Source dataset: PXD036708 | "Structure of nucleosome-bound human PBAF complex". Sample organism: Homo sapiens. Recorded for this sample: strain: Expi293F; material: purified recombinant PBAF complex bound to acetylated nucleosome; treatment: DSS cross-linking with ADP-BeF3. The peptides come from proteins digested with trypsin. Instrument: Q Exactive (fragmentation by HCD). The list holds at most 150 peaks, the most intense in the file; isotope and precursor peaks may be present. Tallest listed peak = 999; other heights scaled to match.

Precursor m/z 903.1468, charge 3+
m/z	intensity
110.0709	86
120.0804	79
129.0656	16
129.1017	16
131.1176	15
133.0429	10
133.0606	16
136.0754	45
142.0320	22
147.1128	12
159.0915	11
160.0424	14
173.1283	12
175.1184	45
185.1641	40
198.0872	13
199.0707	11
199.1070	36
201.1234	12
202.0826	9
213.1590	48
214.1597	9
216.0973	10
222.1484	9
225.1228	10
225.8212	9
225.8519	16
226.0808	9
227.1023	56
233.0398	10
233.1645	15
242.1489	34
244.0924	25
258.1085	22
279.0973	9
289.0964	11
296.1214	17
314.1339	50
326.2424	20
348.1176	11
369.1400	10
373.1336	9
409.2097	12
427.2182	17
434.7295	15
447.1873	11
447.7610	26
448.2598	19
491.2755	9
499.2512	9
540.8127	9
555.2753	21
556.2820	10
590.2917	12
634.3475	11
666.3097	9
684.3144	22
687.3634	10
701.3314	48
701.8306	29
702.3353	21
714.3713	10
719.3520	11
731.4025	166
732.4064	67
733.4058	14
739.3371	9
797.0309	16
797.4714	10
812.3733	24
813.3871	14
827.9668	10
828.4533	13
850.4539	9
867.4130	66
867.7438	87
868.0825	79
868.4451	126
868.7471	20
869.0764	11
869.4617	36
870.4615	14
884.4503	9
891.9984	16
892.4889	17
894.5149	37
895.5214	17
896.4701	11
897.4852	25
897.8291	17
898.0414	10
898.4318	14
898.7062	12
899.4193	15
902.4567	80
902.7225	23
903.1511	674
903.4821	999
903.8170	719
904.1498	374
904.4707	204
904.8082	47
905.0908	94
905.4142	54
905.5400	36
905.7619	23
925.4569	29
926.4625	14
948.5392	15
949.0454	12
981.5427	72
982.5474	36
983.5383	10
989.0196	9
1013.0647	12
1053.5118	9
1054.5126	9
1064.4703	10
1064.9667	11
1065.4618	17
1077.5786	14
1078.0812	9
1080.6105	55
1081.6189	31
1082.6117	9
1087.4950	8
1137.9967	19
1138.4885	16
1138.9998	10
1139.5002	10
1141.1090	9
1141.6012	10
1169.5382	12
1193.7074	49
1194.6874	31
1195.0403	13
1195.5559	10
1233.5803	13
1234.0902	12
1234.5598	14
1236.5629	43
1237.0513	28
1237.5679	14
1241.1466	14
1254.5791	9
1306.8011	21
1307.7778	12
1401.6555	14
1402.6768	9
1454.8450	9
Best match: PESLQEQIQSNFIIVIHPGSTTLR
Match confidence: 0.99
PTMs: none
Molecular formula: C120H195N33O38
Monoisotopic mass: 2706.4341 Da
Precursor error: -5.7 ppm
Bonds covered: 17 of 23
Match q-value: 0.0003
From protein: Actin-related protein 8 (ACTR8, Q9H981)
Position in protein: 36-59
Taxon: Homo sapiens
Fragment matches:
110.0709  immonium H
120.0804  immonium F
173.1283  internal-SL-CO
175.1184  y1
185.1641  internal-IV-CO
198.0872  internal-QS-H2O
199.1070  a2
201.1234  internal-SL
202.0826  internal-SN
213.1590  internal-IV
214.1597  internal-IV iso1
216.0973  internal-QS
227.1023  b2
242.1489  internal-LQ
258.1085  internal-QE
296.1214  b3-H2O
314.1339  b3
326.2424  internal-IIV
409.2097  b4-H2O
427.2182  b4
434.7295  y8^2
491.2755  y9^2
499.2512  internal-LQEQ
540.8127  y10^2
555.2753  b5
556.2820  b5 iso1
634.3475  y6
666.3097  b6-H2O
684.3144  b6
714.3713  y7-NH3
731.4025  y7
732.4064  y7 iso1
733.4058  y7 iso2
812.3733  b7
827.9668  y15^2
850.4539  y8-H2O
868.4451  y8
891.9984  y16^2
897.4852  precursor-NH3^3
903.1511  precursor^3
903.4821  precursor^3 iso1
903.8170  precursor^3 iso2
904.1498  precursor^3 iso3
925.4569  b8
926.4625  b8 iso1
948.5392  y17^2
949.0454  y17^2 iso1
981.5427  y9
982.5474  y9 iso1
989.0196  b17^2
1053.5118  b9
1054.5126  b9 iso1
1080.6105  y10
1081.6189  y10 iso1
1141.1090  y20^2
1141.6012  y20^2 iso1
1193.7074  y11
1236.5629  b11-H2O
1237.5679  b11-H2O iso1
1254.5791  b11
1306.8011  y12
1401.6555  b12